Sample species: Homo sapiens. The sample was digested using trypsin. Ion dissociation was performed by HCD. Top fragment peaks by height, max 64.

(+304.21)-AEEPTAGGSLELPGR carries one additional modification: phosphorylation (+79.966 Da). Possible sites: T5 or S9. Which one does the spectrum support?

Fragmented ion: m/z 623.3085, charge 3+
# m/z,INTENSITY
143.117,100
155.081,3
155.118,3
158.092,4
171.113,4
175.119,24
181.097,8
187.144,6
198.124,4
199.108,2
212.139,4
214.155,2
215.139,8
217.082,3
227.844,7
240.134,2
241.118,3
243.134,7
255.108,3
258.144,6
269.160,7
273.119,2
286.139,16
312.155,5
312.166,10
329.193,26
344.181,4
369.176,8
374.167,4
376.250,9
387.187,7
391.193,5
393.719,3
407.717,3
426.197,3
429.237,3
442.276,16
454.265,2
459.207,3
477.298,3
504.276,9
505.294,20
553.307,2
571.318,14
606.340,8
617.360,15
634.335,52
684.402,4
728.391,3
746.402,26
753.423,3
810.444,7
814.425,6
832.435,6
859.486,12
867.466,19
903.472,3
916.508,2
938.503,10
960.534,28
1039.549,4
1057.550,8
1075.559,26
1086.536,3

Fits S9, not T5: b5+ at 832.435 and b6+ at 903.472. The modified site is S9, giving (+304.21)-AEEPTAGGS(+79.97)LELPGR.

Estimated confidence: 0.99
Annotation: 634.34 = b3+, 329.19 = y3+, 175.12 = y1+, 505.29 = b2+, 867.47 = y9-H3PO4+, 442.28 = y4+, 571.32 = y5+, 312.17 = y3-NH3+, 938.50 = y10-H3PO4+, 376.25 = b1+, 606.34 = a3+, 181.10 = internal PT-H2O, 215.14 = internal LE-CO, 243.13 = internal LE, 810.44 = y8-H3PO4+, 814.43 = b5-H2O+, 832.44 = b5+, 158.09 = y1-NH3+, 684.40 = y6+, 171.11 = internal PT-CO, 1039.55 = y11-H3PO4+, 753.42 = y7-H3PO4+, 477.30 = a2+, 1086.54 = b9-H3PO4+, 155.08 = internal PG, 903.47 = b6+, 199.11 = internal PT, 553.31 = y5-H2O+